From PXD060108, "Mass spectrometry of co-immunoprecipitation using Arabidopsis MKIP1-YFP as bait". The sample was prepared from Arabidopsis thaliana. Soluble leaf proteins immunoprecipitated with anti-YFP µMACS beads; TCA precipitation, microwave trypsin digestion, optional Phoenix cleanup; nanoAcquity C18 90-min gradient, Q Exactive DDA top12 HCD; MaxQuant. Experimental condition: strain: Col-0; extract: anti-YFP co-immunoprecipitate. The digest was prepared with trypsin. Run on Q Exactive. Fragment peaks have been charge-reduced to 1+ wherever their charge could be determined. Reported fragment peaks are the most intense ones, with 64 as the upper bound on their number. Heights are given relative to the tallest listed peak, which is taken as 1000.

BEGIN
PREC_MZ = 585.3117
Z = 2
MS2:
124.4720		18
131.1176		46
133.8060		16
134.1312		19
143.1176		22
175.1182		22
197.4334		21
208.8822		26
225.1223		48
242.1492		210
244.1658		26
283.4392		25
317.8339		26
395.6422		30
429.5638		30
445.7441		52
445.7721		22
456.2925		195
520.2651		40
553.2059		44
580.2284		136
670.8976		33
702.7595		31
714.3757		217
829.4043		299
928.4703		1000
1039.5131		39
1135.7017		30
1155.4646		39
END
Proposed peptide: LQVDEEPAIR
How sure: 0.99
Molecular formula: C50H84N14O18 | Theoretical neutral mass: 1168.6088 Da | Matched intensity: 72% | Backbone bonds with an ion: 5 of 9 | Observed mass: 1168.609 Da
Annotation: y1 at 175.1182, b2-NH3 at 225.1223, b2 at 242.1492, y4 at 456.2925, y6 at 714.3757, y7 at 829.4043, y8 at 928.4703